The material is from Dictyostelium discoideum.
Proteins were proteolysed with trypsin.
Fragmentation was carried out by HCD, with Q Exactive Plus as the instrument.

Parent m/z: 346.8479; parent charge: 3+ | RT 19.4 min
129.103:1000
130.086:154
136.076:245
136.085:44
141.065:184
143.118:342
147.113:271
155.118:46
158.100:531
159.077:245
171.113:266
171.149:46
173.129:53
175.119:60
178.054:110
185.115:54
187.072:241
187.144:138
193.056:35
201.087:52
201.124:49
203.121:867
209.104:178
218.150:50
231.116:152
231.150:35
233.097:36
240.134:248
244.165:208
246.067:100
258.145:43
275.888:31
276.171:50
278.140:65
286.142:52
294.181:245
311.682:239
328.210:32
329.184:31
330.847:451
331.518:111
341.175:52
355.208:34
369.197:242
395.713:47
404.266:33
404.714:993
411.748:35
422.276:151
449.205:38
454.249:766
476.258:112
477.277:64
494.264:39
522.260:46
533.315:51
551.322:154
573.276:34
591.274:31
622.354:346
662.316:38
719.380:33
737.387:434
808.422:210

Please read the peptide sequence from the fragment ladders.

From precursor m/z 346.8479 and charge 3+, the neutral mass comes to 1037.522 Da.

y ions: C-terminus first, starting mass water plus a proton (19.018):
y1 147.113: +128.095 = K
y2 294.181: +147.068 = F
y3 422.276: +128.095 = K
y4 551.322: +129.046 = E
y5 622.354: +71.032 = A
y6 737.387: +115.033 = D
y7 808.422: +71.035 = A
From the last y ion up to MH+: 230.11 = a gap that may be E + T, or M + V (this step gives no order)

These steps get as far as <230.11>ADAEKFK, leaving the gaps open.

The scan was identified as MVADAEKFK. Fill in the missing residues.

230.11 Da is MV, whose residues add up to 230.109.
Whole peptide: calculated 1037.522 Da, measured 1037.522.

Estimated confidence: secure
Fragment annotation: 129.103 = y1-H2O; 130.086 = y1-NH3; 143.118 = VA-CO internal; 147.113 = y1; 159.077 = AD-CO internal; 171.113 = VA internal; 187.072 = AD internal; 201.087 = AE internal; 203.121 = a2; 231.116 = b2; 240.134 = EK-H2O internal; 258.145 = EK internal; 276.171 = y2-H2O; 286.142 = VAD internal; 294.181 = y2; 311.682 = y5++; 329.184 = AEK internal; 341.175 = precursor-NH3+++; 369.197 = y6++; 395.713 = y7-H2O++; 404.266 = y3-H2O; 404.714 = y7++; 422.276 = y3; 454.249 = y8++; 533.315 = y4-H2O; 551.322 = y4; 622.354 = y5; 719.380 = y6-H2O; 737.387 = y6; 808.422 = y7